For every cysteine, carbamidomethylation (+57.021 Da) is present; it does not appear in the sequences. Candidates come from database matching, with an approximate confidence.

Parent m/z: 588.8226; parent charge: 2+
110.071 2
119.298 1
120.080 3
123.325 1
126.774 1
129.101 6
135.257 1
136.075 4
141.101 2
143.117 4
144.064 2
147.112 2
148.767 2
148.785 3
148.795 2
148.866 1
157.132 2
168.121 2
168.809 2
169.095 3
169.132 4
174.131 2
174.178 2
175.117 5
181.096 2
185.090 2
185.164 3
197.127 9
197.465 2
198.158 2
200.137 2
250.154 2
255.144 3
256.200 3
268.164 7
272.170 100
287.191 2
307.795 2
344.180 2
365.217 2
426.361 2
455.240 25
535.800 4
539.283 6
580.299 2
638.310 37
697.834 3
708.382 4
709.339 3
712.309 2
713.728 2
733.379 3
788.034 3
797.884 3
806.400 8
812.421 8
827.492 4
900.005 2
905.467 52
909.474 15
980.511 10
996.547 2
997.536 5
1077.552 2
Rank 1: VPAPPSQLDPR
Certainty: very high, 99%
Formula: C52H85N15O16 | Protein match: Protein phosphatase 1 regulatory subunit 1B (PPP1R1B, Q9UD71) | Position in protein: 13-23 | Peptide ends: one end was not made by the enzyme | Residues the ladder does not order: P5-D9
Marked peaks:
- PA-CO internal, 141.101
- PA internal, 169.095
- a2, 169.132
- y1, 175.117
- PS internal, 185.090
- b2, 197.127
- b3-H2O, 250.154
- y2-NH3, 255.144
- b3, 268.164
- y2, 272.170
- b4, 365.217
- y8^2, 455.240
- y10^2, 539.283
- PPSQLD internal, 638.310
- y7, 812.421
- b9, 905.467
- y8, 909.474
- y9, 980.511
- y10, 1077.552

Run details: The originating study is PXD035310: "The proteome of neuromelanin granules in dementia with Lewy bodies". Organism(s): Homo sapiens. Proteins were digested with trypsin. Data were collected with HCD fragmentation on Orbitrap Fusion Lumos.